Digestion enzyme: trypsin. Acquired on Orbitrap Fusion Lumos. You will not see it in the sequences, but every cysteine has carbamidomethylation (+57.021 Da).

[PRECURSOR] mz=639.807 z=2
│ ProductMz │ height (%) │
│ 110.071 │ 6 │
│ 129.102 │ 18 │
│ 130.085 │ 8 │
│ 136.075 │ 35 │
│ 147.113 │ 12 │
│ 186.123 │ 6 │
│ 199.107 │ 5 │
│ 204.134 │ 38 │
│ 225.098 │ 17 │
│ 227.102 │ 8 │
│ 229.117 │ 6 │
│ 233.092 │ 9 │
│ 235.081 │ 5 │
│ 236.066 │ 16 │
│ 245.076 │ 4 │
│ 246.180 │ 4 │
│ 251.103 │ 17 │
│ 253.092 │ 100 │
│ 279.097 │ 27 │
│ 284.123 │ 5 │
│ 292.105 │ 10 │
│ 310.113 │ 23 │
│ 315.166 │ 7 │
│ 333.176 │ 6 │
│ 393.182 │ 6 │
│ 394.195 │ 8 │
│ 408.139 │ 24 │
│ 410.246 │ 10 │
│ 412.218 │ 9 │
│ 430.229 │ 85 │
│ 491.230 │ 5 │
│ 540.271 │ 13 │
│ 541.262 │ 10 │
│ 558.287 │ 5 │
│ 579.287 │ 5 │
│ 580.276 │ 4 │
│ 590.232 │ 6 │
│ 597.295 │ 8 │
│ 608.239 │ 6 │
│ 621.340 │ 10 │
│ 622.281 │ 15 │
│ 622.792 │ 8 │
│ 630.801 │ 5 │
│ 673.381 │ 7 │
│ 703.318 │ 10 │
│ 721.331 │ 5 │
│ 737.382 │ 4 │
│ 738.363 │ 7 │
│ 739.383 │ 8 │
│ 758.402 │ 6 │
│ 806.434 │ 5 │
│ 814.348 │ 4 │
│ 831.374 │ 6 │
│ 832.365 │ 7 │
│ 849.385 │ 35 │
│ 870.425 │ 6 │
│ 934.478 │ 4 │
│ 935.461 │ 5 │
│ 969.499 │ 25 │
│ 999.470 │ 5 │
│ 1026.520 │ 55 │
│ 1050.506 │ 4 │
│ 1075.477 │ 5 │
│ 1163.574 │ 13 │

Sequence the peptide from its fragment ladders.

At charge 2+, a precursor m/z of 639.807 gives a neutral mass of 1277.599 Da.

We read the y series from the C-terminus, starting from water plus a proton (19.018):
y1 147.113: +128.095 = K
y2 204.134: +57.021 = G
y3 333.176: +129.042 = E
y4 430.229: +97.053 = P
y5 558.287: +128.058 = Q
y7 758.402: +200.115 = possibly L/I + S, or T + V
y9 969.499: +211.097 = possibly N + P
y10 1026.520: +57.021 = G
y11 1163.574: +137.054 = H
MH+ - last y ion: 115.03 = D

b ladder as read from the N-terminus, with a proton (1.007) as the base:
b2 253.092: +252.085 = possibly D + H
b3 310.113: +57.021 = G
b(n) 608.239: +298.126 = residues left unassigned
b(n) 721.331: +113.092 = L/I
b(n) 849.385: +128.054 = Q
b(n) 1075.477: +226.092 = possibly E + P
Whole peptide (MH+, less water) minus the last b ion: 185.12 = possibly G + K

Joining the ladders at b 608.239 and y 758.402: 87.03 = S

Reading, N- to C-terminus: DHG<gap 211.097>SLQPEGK (unresolved stretches are given as masses). Each L may be isoleucine.

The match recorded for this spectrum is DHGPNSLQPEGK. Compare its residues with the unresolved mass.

Gap 211.097 -> PN (211.096)
The whole peptide comes to 1277.600 Da, against 1277.599 measured.

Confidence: almost certain, 99%
Fragment matches:
- 253.092: b2
- 430.229: y4
- 1026.520: y10
- 204.134: y2
- 849.385: b8
- 969.499: y9
- 310.113: b3
- 129.102: y1-H2O
- 225.098: a2
- 1163.574: y11
- 540.271: y5-H2O
- 147.113: y1
- 703.318: b7-H2O
- 541.262: y5-NH3
- 292.105: b3-H2O
- 412.218: y4-H2O
- 130.085: y1-NH3
- 227.102: internal PE
- 832.365: b8-NH3
- 315.166: y3-H2O
- 831.374: b8-H2O
- 608.239: b6
- 110.071: Imm-H
- 186.123: y2-H2O
- 333.176: y3
- 590.232: b6-H2O
- 758.402: y7
- 199.107: internal PE-CO
- 721.331: b7
- 558.287: y5
- 630.801: prec-H2O++
- 1075.477: b10
- 284.123: internal PEG
- 235.081: b2-H2O